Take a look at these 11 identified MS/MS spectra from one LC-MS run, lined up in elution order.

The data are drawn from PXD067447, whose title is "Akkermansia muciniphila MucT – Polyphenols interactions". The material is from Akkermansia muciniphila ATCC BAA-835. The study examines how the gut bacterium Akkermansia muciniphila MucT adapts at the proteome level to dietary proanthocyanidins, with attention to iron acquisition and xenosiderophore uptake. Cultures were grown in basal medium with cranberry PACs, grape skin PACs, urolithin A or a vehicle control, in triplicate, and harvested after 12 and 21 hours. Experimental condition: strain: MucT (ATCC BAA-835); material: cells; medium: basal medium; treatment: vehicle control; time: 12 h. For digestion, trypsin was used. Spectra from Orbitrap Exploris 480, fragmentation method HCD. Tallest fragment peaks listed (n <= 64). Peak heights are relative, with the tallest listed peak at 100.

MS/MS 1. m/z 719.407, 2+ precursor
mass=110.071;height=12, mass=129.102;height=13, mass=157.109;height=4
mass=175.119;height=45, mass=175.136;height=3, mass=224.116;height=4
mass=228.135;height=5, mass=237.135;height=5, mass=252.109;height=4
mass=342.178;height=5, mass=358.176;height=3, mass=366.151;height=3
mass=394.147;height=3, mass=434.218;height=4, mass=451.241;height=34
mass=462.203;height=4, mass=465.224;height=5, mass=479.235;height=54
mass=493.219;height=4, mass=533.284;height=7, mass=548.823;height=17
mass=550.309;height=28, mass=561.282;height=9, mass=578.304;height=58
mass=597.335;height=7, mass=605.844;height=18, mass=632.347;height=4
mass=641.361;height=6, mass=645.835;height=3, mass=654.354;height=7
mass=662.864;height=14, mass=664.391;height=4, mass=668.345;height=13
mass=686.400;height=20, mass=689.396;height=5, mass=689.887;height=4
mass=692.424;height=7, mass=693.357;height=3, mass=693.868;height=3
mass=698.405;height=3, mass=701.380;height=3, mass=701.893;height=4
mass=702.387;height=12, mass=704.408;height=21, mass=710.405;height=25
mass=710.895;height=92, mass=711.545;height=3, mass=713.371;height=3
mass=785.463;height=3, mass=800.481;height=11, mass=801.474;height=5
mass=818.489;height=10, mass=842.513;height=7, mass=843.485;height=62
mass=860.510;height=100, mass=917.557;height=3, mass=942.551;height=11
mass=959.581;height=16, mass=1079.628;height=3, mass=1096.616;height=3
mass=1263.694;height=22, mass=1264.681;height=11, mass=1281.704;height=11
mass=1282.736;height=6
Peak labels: 110.071 -> Imm-H, 157.109 -> y1-H2O, 175.119 -> y1, 224.116 -> internal NH-CO, 228.135 -> b2, 237.135 -> internal HV, 252.109 -> internal NH, 342.178 -> b3, 366.151 -> internal NNH, 451.241 -> a4, 465.224 -> internal NNHV, 479.235 -> b4, 548.823 -> y9²⁺, 550.309 -> a5, 561.282 -> b5-NH3, 578.304 -> b5, 597.335 -> y10-NH3²⁺, 605.844 -> y10²⁺, 632.347 -> b11²⁺, 654.354 -> y11-NH3²⁺, 662.864 -> y11²⁺, 664.391 -> y5, 686.400 -> internal PVSVFR, 710.405 -> p-H2O²⁺, 710.895 -> p-NH3²⁺, 843.485 -> y7-NH3, 860.510 -> y7, 942.551 -> y8-NH3, 959.581 -> y8, 1263.694 -> b11
Potential peptides:
1. INNHVPVSVFRR (confidence 99%)
Chemical formula: C64H104N22O16
Calculated monoisotopic mass: 1436.8001 Da
Intensity explained: 77%
Backbone bonds with an ion: 7 of 11
Organism: Akkermansia muciniphila
Order not fixed by the main ion series: P6-V7, S8-R11

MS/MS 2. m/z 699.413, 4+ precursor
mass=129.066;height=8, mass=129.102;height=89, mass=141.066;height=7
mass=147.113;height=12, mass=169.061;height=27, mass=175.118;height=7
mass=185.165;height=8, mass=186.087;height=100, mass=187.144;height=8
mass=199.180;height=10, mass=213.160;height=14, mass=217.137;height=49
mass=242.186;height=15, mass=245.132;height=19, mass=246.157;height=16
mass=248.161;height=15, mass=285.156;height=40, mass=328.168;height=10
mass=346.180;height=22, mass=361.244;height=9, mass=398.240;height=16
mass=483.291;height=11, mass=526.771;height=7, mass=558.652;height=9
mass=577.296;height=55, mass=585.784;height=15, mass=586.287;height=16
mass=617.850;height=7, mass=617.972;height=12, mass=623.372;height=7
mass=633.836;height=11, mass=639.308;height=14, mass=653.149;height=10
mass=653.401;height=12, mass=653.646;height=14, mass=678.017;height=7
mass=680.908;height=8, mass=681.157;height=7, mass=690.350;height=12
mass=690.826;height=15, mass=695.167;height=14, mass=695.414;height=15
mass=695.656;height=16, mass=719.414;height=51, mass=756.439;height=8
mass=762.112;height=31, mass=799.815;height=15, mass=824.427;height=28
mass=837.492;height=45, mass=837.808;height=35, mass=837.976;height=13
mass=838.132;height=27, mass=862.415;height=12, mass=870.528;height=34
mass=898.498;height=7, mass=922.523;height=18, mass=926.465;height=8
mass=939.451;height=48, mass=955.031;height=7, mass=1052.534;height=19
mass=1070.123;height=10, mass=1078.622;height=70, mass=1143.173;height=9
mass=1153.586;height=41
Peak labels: 129.102 -> y1-H2O, 147.113 -> y1, 169.061 -> b2-NH3, 186.087 -> b2, 248.161 -> y2, 285.156 -> b3, 361.244 -> y3, 398.240 -> b4, 483.291 -> internal PGTVK, 558.652 -> y14³⁺, 623.372 -> y5, 653.149 -> y23⁴⁺, 653.401 -> y23⁴⁺ isotope, 653.646 -> y23⁴⁺ 2nd isotope, 719.414 -> y19³⁺, 762.112 -> y20³⁺, 837.492 -> y22³⁺, 870.528 -> y23³⁺, 922.523 -> y8, 1078.622 -> y19²⁺
Potential peptides:
1. GQVIIKPGTVKPHKNFKAEVYVLTK (confidence 90%)
Chemical formula: C131H216N34O33
Calculated monoisotopic mass: 2793.6269 Da
Intensity explained: 47%
Backbone bonds with an ion: 11 of 24
Organism: Akkermansia muciniphila
Order not fixed by the main ion series: G1-Q2, P7-K11, P12-K17, A18-V20, Y21-V22
Likely also present: MITIDGKYTEAR/2 at m/z 699.36, with 175.118 -> y1, 245.132 -> b2, 246.157 -> y2, 346.180 -> b3, 639.308 -> y5, 824.427 -> y7, 939.451 -> y8, 1052.534 -> y9, 1153.586 -> y10

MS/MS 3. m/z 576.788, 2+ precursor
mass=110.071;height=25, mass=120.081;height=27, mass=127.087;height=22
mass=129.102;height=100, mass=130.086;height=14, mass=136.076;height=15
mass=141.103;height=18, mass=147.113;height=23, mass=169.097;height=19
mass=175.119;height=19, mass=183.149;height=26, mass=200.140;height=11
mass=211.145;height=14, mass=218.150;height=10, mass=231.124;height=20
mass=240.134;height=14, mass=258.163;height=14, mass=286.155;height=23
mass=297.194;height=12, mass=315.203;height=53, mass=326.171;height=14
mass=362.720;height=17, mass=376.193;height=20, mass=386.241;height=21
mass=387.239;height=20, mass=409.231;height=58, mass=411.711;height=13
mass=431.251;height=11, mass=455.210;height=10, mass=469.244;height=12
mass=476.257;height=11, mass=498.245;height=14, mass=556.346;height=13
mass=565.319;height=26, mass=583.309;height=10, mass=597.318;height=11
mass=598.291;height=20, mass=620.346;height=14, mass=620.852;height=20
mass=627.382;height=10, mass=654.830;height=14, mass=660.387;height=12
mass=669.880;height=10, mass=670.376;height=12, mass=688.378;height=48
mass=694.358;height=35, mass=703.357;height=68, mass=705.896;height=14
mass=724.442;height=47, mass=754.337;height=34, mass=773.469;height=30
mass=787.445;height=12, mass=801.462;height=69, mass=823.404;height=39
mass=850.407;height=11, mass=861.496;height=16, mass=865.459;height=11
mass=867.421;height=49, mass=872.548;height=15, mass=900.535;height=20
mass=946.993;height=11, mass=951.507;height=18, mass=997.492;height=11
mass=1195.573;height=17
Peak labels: 129.102 -> y1-H2O, 130.086 -> y1-NH3, 136.076 -> Imm-Y, 147.113 -> y1, 258.163 -> a2, 286.155 -> b2, 754.337 -> y7, 850.407 -> y8-NH3, 867.421 -> y8
Potential peptides:
1. VWISNGGYEK (confidence 90%)
Chemical formula: C53H77N13O16
Calculated monoisotopic mass: 1151.5611 Da
Intensity explained: 19%
Backbone bonds with an ion: 3 of 9
Organism: Akkermansia muciniphila
Order not fixed by the main ion series: V1-W2, S4-E9
Likely also present: IASRPYIVPLDEKEEGVPHR/4 at m/z 577.06, with 175.119 -> y1, 409.231 -> y3, 565.319 -> y5, 688.378 -> b6, 694.358 -> y6, 801.462 -> b7, 823.404 -> y7, 900.535 -> b8, 951.507 -> y8, 1195.573 -> y10

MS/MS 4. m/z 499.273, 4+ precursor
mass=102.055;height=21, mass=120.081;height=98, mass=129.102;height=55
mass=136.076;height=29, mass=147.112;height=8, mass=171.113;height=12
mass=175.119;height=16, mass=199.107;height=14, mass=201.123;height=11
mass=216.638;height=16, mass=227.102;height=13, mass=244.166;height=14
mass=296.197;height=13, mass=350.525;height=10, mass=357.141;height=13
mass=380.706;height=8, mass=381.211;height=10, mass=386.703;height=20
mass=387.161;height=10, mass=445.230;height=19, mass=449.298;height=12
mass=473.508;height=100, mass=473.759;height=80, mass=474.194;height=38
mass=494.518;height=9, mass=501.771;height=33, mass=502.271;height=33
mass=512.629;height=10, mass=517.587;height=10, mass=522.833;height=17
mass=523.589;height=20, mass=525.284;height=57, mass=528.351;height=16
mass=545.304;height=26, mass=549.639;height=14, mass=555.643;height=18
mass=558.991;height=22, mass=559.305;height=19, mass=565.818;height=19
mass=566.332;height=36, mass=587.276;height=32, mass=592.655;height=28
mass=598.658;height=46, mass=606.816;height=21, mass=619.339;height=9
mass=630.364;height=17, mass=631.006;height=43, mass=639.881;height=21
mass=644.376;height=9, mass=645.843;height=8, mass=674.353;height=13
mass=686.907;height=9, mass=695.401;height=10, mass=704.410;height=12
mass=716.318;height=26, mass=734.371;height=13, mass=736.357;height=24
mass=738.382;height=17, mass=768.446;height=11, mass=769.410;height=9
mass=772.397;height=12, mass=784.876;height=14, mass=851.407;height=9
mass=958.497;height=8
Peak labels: 102.055 -> Imm-E, 120.081 -> Imm-F, 129.102 -> y1-H2O, 147.112 -> y1, 387.161 -> b3, 449.298 -> y9²⁺, 474.194 -> b4, 522.833 -> y10²⁺, 528.351 -> y5, 587.276 -> b5, 639.881 -> y12²⁺, 695.401 -> y13-H2O²⁺, 704.410 -> y13²⁺, 716.318 -> b6
Potential peptides:
1. RDDSLEFSFGAKLPVGKK (confidence 90%)
Chemical formula: C90H144N24O27
Calculated monoisotopic mass: 1993.0633 Da
Intensity explained: 27%
Backbone bonds with an ion: 8 of 17
Organism: Akkermansia muciniphila
Order not fixed by the main ion series: R1-D3, F7-S8, G10-L13, P14-K17

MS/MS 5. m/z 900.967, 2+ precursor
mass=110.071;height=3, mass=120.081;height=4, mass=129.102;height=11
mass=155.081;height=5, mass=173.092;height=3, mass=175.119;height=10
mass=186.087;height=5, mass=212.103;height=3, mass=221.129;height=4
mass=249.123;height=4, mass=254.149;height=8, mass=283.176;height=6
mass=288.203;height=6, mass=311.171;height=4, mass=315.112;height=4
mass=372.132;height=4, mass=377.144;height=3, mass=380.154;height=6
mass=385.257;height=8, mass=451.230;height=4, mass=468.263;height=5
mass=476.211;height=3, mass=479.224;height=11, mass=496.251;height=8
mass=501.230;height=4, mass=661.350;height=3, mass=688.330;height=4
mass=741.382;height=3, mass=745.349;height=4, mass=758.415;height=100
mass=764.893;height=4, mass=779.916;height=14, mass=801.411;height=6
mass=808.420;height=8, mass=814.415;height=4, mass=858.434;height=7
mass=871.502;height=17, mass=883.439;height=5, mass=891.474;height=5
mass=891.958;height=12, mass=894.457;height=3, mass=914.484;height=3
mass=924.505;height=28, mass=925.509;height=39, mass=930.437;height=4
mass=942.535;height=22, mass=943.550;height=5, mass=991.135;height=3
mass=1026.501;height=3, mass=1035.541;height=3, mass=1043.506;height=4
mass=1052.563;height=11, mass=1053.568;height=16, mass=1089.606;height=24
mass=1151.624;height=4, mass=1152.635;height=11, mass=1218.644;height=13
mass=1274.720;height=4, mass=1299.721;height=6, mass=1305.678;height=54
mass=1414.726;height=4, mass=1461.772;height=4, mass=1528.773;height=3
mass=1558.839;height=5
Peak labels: 120.081 -> Imm-F, 155.081 -> internal GP, 175.119 -> y1, 186.087 -> b2, 212.103 -> internal GPG, 254.149 -> internal PGV, 311.171 -> internal GPGV, 380.154 -> b5-NH3, 479.224 -> b6-NH3, 496.251 -> b6, 741.382 -> y8-NH3, 758.415 -> y8, 779.916 -> y16²⁺, 808.420 -> y17²⁺, 871.502 -> y9, 891.958 -> p-H2O²⁺, 925.509 -> y10-NH3, 930.437 -> b10, 942.535 -> y10, 1026.501 -> b11-NH3, 1043.506 -> b11, 1089.606 -> y11, 1218.644 -> y12, 1305.678 -> y13, 1461.772 -> y15, 1558.839 -> y16
Potential peptides:
1. NAGPGVSEFAIPAGTSAVR (confidence 99%)
Chemical formula: C78H125N23O26
Calculated monoisotopic mass: 1799.9166 Da
Intensity explained: 64%
Backbone bonds with an ion: 10 of 18
Organism: Akkermansia muciniphila
Order not fixed by the main ion series: N1-A2, G5-V6, P12-V18
Likely also present: ATVNDFVQPGHTFPLR/2 at m/z 899.97, with 173.092 -> b2, 288.203 -> y2, 385.257 -> y3, 501.230 -> b5, 924.505 -> y8, 1052.563 -> y9

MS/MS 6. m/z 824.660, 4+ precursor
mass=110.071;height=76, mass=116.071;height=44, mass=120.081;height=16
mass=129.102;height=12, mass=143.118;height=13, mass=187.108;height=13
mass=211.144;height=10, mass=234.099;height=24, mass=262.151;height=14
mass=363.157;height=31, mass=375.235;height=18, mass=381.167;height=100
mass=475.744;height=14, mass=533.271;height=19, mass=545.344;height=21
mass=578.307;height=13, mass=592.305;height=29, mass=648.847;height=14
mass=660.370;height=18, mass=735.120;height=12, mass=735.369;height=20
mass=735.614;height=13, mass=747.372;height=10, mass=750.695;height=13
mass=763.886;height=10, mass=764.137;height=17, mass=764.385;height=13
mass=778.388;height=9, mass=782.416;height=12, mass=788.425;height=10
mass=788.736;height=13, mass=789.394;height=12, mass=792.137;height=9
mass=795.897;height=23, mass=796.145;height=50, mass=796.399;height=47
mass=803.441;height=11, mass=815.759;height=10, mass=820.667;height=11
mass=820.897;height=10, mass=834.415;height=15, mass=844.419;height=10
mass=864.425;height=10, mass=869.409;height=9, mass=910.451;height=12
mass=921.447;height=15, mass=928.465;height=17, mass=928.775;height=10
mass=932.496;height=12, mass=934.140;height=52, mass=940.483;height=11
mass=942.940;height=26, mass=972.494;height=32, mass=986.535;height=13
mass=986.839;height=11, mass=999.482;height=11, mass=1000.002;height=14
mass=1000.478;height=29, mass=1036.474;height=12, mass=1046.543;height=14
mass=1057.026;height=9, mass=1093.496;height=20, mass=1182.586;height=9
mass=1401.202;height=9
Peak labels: 110.071 -> Imm-H, 116.071 -> y1, 120.081 -> Imm-F, 187.108 -> y2, 211.144 -> internal PL, 363.157 -> b3-H2O, 381.167 -> b3, 533.271 -> y10²⁺, 592.305 -> b10²⁺, 648.847 -> b11²⁺, 750.695 -> y20³⁺, 763.886 -> y27⁴⁺, 764.137 -> y27⁴⁺ isotope, 764.385 -> y27⁴⁺ 2nd isotope, 778.388 -> b13-NH3²⁺, 795.897 -> y15-H2O²⁺, 796.399 -> y15-NH3²⁺, 844.419 -> b14²⁺, 932.496 -> b8, 972.494 -> y26³⁺, 1000.478 -> y18²⁺, 1046.543 -> b9, 1057.026 -> y19²⁺, 1182.586 -> y21²⁺, 1401.202 -> y25-NH3²⁺
Potential peptides:
1. GWHPLLLDNHLFEDISLDDAREHGKEAAP (confidence 90%)
Chemical formula: C147H219N41O46
Calculated monoisotopic mass: 3294.6058 Da
Intensity explained: 50%
Backbone bonds with an ion: 10 of 28
Organism: Akkermansia muciniphila
Order not fixed by the main ion series: G1-W2, P4-D8, F12-D14, I15-D19, A20-A27

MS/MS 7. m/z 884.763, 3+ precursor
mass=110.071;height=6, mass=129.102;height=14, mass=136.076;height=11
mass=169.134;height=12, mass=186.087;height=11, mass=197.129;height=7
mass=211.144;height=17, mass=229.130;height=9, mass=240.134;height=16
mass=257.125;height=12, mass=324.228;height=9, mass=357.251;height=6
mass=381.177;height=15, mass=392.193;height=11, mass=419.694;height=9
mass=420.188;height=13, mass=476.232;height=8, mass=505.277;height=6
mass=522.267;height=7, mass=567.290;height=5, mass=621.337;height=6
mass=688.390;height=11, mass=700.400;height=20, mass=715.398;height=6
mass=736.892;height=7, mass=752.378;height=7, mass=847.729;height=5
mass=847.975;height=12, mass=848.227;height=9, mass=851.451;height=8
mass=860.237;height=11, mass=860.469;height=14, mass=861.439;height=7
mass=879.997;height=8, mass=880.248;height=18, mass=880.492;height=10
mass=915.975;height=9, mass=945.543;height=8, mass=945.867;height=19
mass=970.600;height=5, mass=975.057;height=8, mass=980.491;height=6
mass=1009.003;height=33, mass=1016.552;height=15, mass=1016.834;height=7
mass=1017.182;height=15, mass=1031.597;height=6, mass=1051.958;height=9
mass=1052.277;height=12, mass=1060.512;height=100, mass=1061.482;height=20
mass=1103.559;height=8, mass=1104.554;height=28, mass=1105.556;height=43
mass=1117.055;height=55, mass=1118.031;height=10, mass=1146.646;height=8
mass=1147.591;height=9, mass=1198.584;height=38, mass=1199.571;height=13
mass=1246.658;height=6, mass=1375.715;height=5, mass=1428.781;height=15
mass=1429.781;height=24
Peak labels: 136.076 -> Imm-Y, 186.087 -> b3, 229.130 -> a4, 257.125 -> b4, 392.193 -> a5, 420.188 -> b5, 688.390 -> y5, 851.451 -> y15²⁺, 915.975 -> y16²⁺, 980.491 -> y17²⁺, 1009.003 -> y18²⁺, 1060.512 -> y19²⁺, 1117.055 -> y20²⁺, 1198.584 -> y21²⁺
Potential peptides:
1. GAGAYICGEETALLNSLEGDRPYPR (confidence 90%)
Chemical formula: C114H178N32O39S
Calculated monoisotopic mass: 2651.2650 Da
Intensity explained: 37%
Backbone bonds with an ion: 9 of 24
Organism: Akkermansia muciniphila
Order not fixed by the main ion series: G1-G3, T11-D20, R21-R25

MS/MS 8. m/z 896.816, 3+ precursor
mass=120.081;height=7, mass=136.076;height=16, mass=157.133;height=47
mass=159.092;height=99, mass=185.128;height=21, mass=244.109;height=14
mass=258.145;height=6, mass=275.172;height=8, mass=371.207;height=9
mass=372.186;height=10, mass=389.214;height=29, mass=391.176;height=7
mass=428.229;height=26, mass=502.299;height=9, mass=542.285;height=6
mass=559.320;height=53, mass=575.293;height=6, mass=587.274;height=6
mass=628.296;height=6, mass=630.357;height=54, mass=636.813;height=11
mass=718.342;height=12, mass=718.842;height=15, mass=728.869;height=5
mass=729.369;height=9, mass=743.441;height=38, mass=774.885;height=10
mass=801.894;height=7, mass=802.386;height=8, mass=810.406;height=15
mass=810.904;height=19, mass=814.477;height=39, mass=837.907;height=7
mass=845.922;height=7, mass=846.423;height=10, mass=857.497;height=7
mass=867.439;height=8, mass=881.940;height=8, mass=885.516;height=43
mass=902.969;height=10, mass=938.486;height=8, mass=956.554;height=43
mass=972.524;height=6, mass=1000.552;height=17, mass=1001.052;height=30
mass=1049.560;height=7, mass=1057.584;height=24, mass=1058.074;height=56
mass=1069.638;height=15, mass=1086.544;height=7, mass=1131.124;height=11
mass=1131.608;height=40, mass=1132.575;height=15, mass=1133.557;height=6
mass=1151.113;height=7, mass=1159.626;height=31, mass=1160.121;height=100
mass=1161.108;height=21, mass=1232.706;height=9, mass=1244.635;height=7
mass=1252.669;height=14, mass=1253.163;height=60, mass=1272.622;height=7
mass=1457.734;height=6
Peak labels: 120.081 -> Imm-F, 136.076 -> Imm-Y, 157.133 -> a2, 159.092 -> Imm-W, 185.128 -> b2, 244.109 -> internal WG, 258.145 -> y2-NH3, 275.172 -> y2, 371.207 -> b3, 372.186 -> y3-NH3, 389.214 -> y3, 391.176 -> internal WGF, 428.229 -> b4, 502.299 -> y4, 559.320 -> y5, 575.293 -> b5, 630.357 -> y6, 728.869 -> b14²⁺, 729.369 -> b14²⁺ isotope, 743.441 -> y7, 801.894 -> b15-NH3²⁺, 810.406 -> b15²⁺, 810.904 -> b15²⁺ isotope, 814.477 -> y8, 885.516 -> y9, 956.554 -> y10, 1000.552 -> y20²⁺, 1001.052 -> y20²⁺ isotope, 1057.584 -> y21²⁺, 1069.638 -> y11, 1151.113 -> y23-NH3²⁺, 1159.626 -> y23²⁺, 1232.706 -> y12, 1252.669 -> y24²⁺
Potential peptides:
1. AIWGFNGTERPGAVYLAAALAGLNQK (confidence 99%)
Chemical formula: C123H190N34O34
Calculated monoisotopic mass: 2687.4184 Da
Intensity explained: 62%
Backbone bonds with an ion: 16 of 25
Organism: Akkermansia muciniphila
Order not fixed by the main ion series: A1-I2, G7-V14, Q25-K26

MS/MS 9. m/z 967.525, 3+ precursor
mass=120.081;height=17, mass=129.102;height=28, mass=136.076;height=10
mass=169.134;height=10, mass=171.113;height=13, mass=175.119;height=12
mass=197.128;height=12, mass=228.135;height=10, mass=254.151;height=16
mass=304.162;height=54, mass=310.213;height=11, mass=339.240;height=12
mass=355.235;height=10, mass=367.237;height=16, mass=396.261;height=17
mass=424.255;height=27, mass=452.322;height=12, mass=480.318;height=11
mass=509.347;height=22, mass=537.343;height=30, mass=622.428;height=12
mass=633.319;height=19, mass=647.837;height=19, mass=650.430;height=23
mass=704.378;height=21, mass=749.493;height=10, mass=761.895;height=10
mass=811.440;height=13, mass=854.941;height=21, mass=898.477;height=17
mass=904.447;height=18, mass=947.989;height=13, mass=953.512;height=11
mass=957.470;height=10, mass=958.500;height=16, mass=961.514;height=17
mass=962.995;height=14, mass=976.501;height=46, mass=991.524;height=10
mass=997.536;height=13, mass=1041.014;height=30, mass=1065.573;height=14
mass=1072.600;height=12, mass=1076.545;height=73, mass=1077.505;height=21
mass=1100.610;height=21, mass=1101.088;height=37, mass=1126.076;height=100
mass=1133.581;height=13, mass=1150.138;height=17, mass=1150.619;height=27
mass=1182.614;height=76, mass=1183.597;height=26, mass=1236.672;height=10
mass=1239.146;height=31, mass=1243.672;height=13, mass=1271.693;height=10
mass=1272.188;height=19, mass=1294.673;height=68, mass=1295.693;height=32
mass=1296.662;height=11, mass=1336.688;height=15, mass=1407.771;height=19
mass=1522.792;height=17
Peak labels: 169.134 -> internal PV-CO, 171.113 -> b2, 175.119 -> y1, 197.128 -> internal PV, 228.135 -> b3, 254.151 -> internal GPV, 304.162 -> y2, 310.213 -> internal PVL, 367.237 -> internal LGPV, 396.261 -> a5, 424.255 -> b5, 509.347 -> a6, 537.343 -> b6, 622.428 -> a7, 633.319 -> y5, 647.837 -> y11²⁺, 650.430 -> b7, 704.378 -> y12²⁺, 749.493 -> b8, 761.895 -> y13²⁺, 811.440 -> y14²⁺, 854.941 -> y15²⁺, 898.477 -> y7, 947.989 -> y16²⁺, 961.514 -> p-H2O³⁺, 976.501 -> y17²⁺, 997.536 -> y8, 1041.014 -> y18²⁺, 1076.545 -> y19²⁺, 1126.076 -> y20²⁺, 1182.614 -> y21²⁺, 1239.146 -> y22²⁺, 1294.673 -> y11, 1407.771 -> y12, 1522.792 -> y13
Potential peptides:
1. GLGPVLIVAEGWSVDLPAEVHKTLDER (confidence 99%)
Chemical formula: C131H210N34O40
Calculated monoisotopic mass: 2899.5444 Da
Intensity explained: 66%
Backbone bonds with an ion: 19 of 26
Organism: Akkermansia muciniphila
Order not fixed by the main ion series: G1-L2, P4-V5, P17-E19, H21-K22, T23-D25

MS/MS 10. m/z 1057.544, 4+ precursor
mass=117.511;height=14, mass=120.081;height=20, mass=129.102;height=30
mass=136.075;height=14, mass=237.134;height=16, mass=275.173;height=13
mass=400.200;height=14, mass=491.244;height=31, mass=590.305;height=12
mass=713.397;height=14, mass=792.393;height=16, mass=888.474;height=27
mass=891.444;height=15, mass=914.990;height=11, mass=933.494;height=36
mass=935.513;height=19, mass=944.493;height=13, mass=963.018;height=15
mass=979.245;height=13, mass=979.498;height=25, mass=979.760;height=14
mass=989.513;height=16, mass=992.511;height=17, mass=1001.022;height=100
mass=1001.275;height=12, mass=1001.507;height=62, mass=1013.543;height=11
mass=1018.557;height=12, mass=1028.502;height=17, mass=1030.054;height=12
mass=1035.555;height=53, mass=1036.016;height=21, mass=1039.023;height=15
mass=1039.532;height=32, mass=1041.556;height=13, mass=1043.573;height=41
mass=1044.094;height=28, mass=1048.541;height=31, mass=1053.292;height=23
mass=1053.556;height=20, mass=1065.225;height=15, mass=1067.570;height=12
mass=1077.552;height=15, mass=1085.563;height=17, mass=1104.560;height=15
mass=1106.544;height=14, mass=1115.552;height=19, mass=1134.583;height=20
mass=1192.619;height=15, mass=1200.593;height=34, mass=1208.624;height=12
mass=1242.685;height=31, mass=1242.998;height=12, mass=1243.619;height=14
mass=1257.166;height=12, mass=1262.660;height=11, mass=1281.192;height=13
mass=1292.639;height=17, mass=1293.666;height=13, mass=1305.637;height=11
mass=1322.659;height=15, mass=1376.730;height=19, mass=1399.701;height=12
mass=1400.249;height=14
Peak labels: 120.081 -> Imm-F, 129.102 -> y1-H2O, 136.075 -> Imm-Y, 237.134 -> b2, 275.173 -> y3, 400.200 -> b3, 491.244 -> y5, 590.305 -> y6, 713.397 -> b6, 792.393 -> b13²⁺, 888.474 -> y9, 989.513 -> b17²⁺, 1035.555 -> y10, 1039.023 -> b18²⁺, 1039.532 -> b18²⁺ isotope, 1053.292 -> p-NH3⁴⁺, 1106.544 -> b9, 1243.619 -> y33³⁺, 1262.660 -> y12, 1292.639 -> b11, 1305.637 -> b22²⁺, 1322.659 -> y24²⁺, 1376.730 -> y13
Potential peptides:
1. VHYVTLTEYDAKYPSPIVFEQEQLNNIFGQIVSEAGK (confidence 90%)
Chemical formula: C194H292N46O60
Calculated monoisotopic mass: 4226.1212 Da
Intensity explained: 34%
Backbone bonds with an ion: 17 of 36
Organism: Akkermansia muciniphila
Order not fixed by the main ion series: V1-H2, T5-L6, T7-Y9, D10-A11, K12-Y13, P14-I17, F19-E22, Q23-L24, N26-I27, G29-I31, S33-E34, A35-K37

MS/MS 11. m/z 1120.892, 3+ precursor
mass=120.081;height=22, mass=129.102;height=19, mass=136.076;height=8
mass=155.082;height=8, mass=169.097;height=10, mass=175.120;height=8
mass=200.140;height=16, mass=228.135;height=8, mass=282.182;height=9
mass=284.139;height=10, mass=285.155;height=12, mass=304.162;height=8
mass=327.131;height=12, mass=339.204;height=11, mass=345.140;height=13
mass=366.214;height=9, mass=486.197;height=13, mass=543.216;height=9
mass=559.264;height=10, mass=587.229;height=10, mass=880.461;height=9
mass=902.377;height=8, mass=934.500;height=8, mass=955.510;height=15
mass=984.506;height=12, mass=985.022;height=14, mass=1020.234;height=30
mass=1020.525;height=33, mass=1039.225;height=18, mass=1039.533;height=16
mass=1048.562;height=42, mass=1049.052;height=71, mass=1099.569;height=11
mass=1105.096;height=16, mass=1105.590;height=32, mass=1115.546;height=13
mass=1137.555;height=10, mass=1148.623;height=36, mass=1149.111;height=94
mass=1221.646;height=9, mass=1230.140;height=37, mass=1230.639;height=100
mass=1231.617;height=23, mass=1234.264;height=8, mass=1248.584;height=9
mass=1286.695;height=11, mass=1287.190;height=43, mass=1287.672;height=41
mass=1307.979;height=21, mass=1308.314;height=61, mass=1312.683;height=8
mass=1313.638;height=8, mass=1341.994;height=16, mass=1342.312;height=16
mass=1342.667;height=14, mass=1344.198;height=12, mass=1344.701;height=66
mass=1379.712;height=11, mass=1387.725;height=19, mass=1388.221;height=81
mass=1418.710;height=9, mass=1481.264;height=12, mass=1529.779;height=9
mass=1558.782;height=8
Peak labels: 120.081 -> Imm-F, 136.076 -> Imm-Y, 175.120 -> y1, 304.162 -> y2, 486.197 -> internal PWSD, 587.229 -> b5, 902.377 -> b8, 984.506 -> y17²⁺, 1039.533 -> y19-H2O²⁺, 1048.562 -> y19²⁺, 1105.096 -> y20²⁺, 1105.590 -> y20²⁺ isotope, 1115.546 -> y10, 1148.623 -> y21²⁺, 1221.646 -> y22-NH3²⁺, 1230.140 -> y22²⁺, 1230.639 -> y22²⁺ isotope, 1286.695 -> y23²⁺, 1344.198 -> y24²⁺, 1387.725 -> y25²⁺
Potential peptides:
1. DMGPWSDLYSLGATFYSLLKGFAPPRGEER (confidence 90%)
Chemical formula: C154H226N38O45S
Calculated monoisotopic mass: 3359.6285 Da
Intensity explained: 32%
Backbone bonds with an ion: 11 of 29
Organism: Akkermansia muciniphila
Order not fixed by the main ion series: D1-W5, G12-A13, T14-K20, G21-E28